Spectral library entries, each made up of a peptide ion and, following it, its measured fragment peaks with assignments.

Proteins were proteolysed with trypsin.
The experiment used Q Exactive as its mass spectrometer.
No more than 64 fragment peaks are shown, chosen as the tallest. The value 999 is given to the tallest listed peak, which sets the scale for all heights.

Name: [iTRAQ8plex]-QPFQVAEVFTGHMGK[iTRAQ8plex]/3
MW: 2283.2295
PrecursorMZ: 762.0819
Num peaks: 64
101.071 105 imm(Q)
102.055 49 imm(E)
104.053 38 imm(M)
110.071 493 imm(H)
136.076 53
139.086 103
141.092 44
141.102 111
143.100 181
145.109 141
147.108 147
149.116 120
161.110 80
162.094 50
166.101 138
167.092 111 int GH-CO
171.111 35 int VA
183.113 32
183.148 77
195.088 50 int GH
201.086 47 int AE
201.183 321
203.183 113
205.190 125
211.144 43
217.133 107 int PF-CO
219.193 257
223.200 81
227.102 31
245.127 76 int PF
259.092 48
276.132 35 int FQ
296.134 39 int TGH
305.208 206 cleaved tag
328.451 32
373.186 255 int PFQ
388.721 49 y4++
403.225 35
405.274 166 a1+
426.217 45
432.263 39
433.266 999 b1+
451.316 194 y1+
452.762 114
472.254 34 int PFQV
488.284 32
508.336 393 y2+
543.282 40
548.365 48
583.272 31
639.379 261 y3+
672.329 46 int PFQVAE
677.387 93 b3+
776.440 77 y4+
805.445 212 b4+
833.449 97 y5+
904.508 52 b5+
934.490 120 y6+
1081.565 93 y7+
1104.581 138 b7+
1181.643 33
1231.697 38
1309.666 39 y9+
1380.691 70 y10+
Reliability: very strong

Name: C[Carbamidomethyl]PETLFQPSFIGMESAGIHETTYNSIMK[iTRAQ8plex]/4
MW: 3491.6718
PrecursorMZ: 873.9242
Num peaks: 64
101.071 129 imm(Q)
103.055 77
104.053 140 imm(M)
110.072 164 imm(H)
136.076 250 imm(Y)
143.101 151
145.100 70
145.110 105
157.097 84 int PS-CO
167.081 245 int PS-H2O
173.128 89
185.092 120 int PS
189.070 38 int GM
201.183 365
215.121 37
219.193 272
223.201 41
233.165 93
258.091 65 b2+
261.098 85
267.109 92 int HE
276.135 66 int FQ
278.113 69 int YN
305.210 34 cleaved tag
310.140 98 int PET-H2O
314.151 109 int PSF-H2O
328.151 80 int PET
332.161 63 int PSF
374.669 68
387.133 226 b3+
441.230 56 int PETL
445.246 61 int PSFI
451.315 719 y1+
453.143 37
470.170 183 b4-H2O+
488.181 200 b4+
573.269 100 a5+
581.353 41
582.356 999 y2+
583.254 153 b5-H2O+
584.248 66
588.301 37 int PETLF
595.276 85
601.267 287 b5+
695.440 120 y3+
716.358 35 int PETLFQ
720.340 84 a6+
730.321 61 b6-H2O+
748.332 228 b6+
765.364 101
782.469 125 y4+
858.377 120 b7-H2O+
876.391 432 b7+
896.505 79 y5+
912.383 40
1042.469 151 b9-H2O+
1059.581 41 y6+
1060.483 36 b9+
1087.016 68 y17++
1207.518 72
1208.541 35 b22-H2O++
1261.657 34 y8+
1390.710 34 y9+
1527.732 50
Reliability: very strong

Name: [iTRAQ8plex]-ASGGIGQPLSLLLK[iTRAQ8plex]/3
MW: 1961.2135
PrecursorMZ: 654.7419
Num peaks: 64
101.071 155 imm(Q)
102.055 168
104.053 315
110.071 137
136.075 301
139.086 105
141.093 103
141.102 91
143.100 215
143.117 120
145.109 146
147.108 193
149.116 123
159.091 129
166.101 317
175.119 372
183.148 280
185.091 90
186.087 125
199.180 96
201.183 356
203.183 175
205.190 151
211.143 140
212.102 225
219.193 308
221.194 114
223.200 165
246.154 132
258.089 106
259.092 238
261.099 282
275.138 160
280.165 350
298.177 208
303.133 95
305.209 235 cleaved tag
376.244 246 b1+
404.278 90
418.293 115
436.249 221
451.313 999 y1+
463.279 90 b2+
492.292 131
549.332 299
562.342 145
564.396 560 y2+
577.318 372 b4+
582.920 113
600.927 131
662.419 198
665.319 263
675.425 238
677.482 157 y3+
690.403 238 b5+
747.420 137 b6+
751.373 92
788.513 230
791.452 90
847.473 103
875.480 832 b7+
877.596 95 y5+
879.434 95
1176.562 90
Reliability: very strong

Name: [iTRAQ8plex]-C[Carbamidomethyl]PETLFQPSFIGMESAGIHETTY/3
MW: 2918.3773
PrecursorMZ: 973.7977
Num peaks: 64
101.071 162 imm(Q)
103.054 81
104.053 80 imm(M)
110.071 336 imm(H)
136.076 112 imm(Y)
139.086 70
141.102 74
143.101 143
145.099 66
145.109 102
147.108 62
157.097 93 int PS-CO
161.111 39
165.102 95
165.117 38
166.101 69
167.081 252 int PS-H2O
175.119 94
182.081 85 y1+
185.092 192 int PS
201.183 141
216.097 38 int SAG
219.193 146
227.101 83 int PE
233.165 98
239.113 85 int HE-CO
261.098 104
267.108 284 int HE
276.134 198 int FQ
283.128 81 y2+
304.164 39
305.210 120 cleaved tag
308.170 70 int GIH
310.138 125 int PET-H2O
314.151 222 int PSF-H2O
328.150 87 int PET
332.160 151 int PSF
368.155 79 int HET
374.230 258
387.690 92
396.694 67
415.198 39
417.249 40
437.244 84 a1+
444.230 98
451.314 105
465.239 999 b1+
595.280 77
650.276 293 y5+
691.334 173 b3+
716.360 70 int PETLFQ
774.368 234 b4-H2O+
792.378 306 b4+
820.376 70 y7+
887.443 98 b5-H2O+
905.465 545 b5+
912.381 107
978.443 94 y9+
1052.535 322 b6+
1069.548 70
1180.590 416 b7+
1182.571 96
1295.543 181 y12+
1739.777 66 y16+
Reliability: very strong